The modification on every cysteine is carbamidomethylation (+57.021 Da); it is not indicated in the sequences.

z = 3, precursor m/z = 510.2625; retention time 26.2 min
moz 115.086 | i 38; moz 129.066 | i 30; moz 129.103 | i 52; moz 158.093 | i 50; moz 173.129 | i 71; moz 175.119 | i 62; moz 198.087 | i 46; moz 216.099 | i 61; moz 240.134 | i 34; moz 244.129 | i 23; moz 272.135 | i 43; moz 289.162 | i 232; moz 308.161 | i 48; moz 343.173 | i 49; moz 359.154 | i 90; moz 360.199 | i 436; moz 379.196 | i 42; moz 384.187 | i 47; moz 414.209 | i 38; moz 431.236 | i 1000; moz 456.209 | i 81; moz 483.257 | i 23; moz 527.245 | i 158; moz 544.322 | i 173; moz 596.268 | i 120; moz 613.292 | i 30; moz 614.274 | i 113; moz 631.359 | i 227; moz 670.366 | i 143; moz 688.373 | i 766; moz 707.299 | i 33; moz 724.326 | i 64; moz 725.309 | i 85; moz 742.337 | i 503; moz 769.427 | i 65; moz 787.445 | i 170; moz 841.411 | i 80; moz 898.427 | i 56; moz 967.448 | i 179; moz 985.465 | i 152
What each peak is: 175.119 is y1+ | 289.162 is y3+ | 360.199 is y4+ | 431.236 is y5+ | 544.322 is y6+ | 631.359 is y7+ | 688.373 is y8+ | 787.445 is y9+ | 244.129 is b2+ | 359.154 is b3+ | 456.209 is b4+ | 527.245 is b5+ | 614.274 is b6+ | 742.337 is b7+ | 841.411 is b8+ | 898.427 is b9+ | 985.465 is b10+ | 158.093 is y1-NH3+ | 272.135 is y3-NH3+ | 343.173 is y4-NH3+ | 414.209 is y5-NH3+ | 670.366 is y8-H2O+ | 769.427 is y9-H2O+ | 596.268 is b6-H2O+ | 724.326 is b7-H2O+ | 725.309 is b7-NH3+ | 967.448 is b10-H2O+ | 129.066 is int. AG | 198.087 is int. SQ-H2O | 216.099 is int. SQ | 384.187 is int. PASQ | 483.257 is int. PASQV
ID: KDDPASQVGSIAAGGR
Conf.: 99%
Chemical formula: C62H105N21O24; Calculated monoisotopic mass: 1527.7641 Da; Precursor mass error: +1.0 ppm; Intensity explained: 94%; Backbone bonds with an ion: 13 of 15; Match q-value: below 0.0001; From protein: Histidine--tRNA ligase, mitochondrial (SMACR_05873, A0A8S8ZJA7); Residues: 379-394; Species: Sordaria macrospora

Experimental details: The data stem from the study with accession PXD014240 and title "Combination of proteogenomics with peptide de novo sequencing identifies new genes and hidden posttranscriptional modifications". Sample from Sordaria macrospora. Sample details: strain: R19027 (wild type); genotype: wild type; genome: PRJNA391581; material: mycelium; time: 7 days; medium: BMM liquid medium; method: trypsin digestion, pH 8. Digestion of the proteins employed trypsin.